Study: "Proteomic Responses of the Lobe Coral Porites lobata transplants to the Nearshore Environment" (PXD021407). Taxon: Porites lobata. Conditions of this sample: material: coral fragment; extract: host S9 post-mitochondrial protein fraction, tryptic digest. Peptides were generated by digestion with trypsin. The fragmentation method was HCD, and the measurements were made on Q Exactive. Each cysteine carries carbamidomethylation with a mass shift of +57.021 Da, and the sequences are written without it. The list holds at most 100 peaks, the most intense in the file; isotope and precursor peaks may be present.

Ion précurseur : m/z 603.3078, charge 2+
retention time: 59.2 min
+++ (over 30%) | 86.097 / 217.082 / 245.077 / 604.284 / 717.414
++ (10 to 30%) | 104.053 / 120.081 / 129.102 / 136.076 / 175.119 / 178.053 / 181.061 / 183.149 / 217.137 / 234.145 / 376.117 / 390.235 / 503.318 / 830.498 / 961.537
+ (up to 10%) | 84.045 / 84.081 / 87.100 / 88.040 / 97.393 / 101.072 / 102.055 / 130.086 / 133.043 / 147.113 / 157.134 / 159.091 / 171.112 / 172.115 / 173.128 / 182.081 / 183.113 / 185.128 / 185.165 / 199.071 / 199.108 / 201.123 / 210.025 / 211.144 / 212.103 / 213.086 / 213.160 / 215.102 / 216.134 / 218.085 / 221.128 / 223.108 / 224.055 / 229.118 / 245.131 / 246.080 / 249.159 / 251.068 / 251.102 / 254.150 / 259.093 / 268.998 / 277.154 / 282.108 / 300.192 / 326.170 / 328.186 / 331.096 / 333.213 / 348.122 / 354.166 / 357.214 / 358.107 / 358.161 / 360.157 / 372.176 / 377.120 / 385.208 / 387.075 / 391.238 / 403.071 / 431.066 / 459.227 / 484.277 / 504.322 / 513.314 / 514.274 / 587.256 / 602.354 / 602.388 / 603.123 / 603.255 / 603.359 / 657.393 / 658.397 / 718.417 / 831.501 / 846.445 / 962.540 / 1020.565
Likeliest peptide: DEMIDVIGVSK
Probability: 0.99
Modifications: none; Calculated monoisotopic mass: 1204.6009 Da; Explained intensity: 60%; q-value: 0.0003; Protein's organism: Porites lobata; Order not shown by the fragments: D1-E2, D5-V6
Ions assigned: y(1) = 147.113; y(2) = 234.145; y(3) = 333.213; y(4) = 390.235; y(5) = 503.318; y(7) = 717.414; y(8) = 830.498; y(9) = 961.537; b(2) = 245.077; b(3) = 376.117; y(1)-H2O = 129.102; y(1)-NH3 = 130.086; y(2)-H2O = 216.134; b(3)-H2O = 358.107; a(1) = 88.040; a(2) = 217.082; a(3) = 348.122; internal IG = 171.112; internal VI-CO = 185.165; internal ID-CO = 201.123; internal VI = 213.160; internal DV = 215.102; internal MI-CO = 217.137; internal ID = 229.118; internal MI = 245.131; internal IDV = 328.186; internal IGVS = 357.214; internal MID = 360.157; internal DVIG = 385.208; internal MIDV = 459.227; imm E-H2O = 84.045; imm K-NH3 = 84.081; imm L/I = 86.097; imm E = 102.055; imm M = 104.053; imm L/I M+1 = 87.100; a(2) M+1 = 218.085; b(2) M+1 = 246.080; b(3) M+1 = 377.120; y(4) M+1 = 391.238; y(5) M+1 = 504.322; y(7) M+1 = 718.417; y(8) M+1 = 831.501; y(9) M+1 = 962.540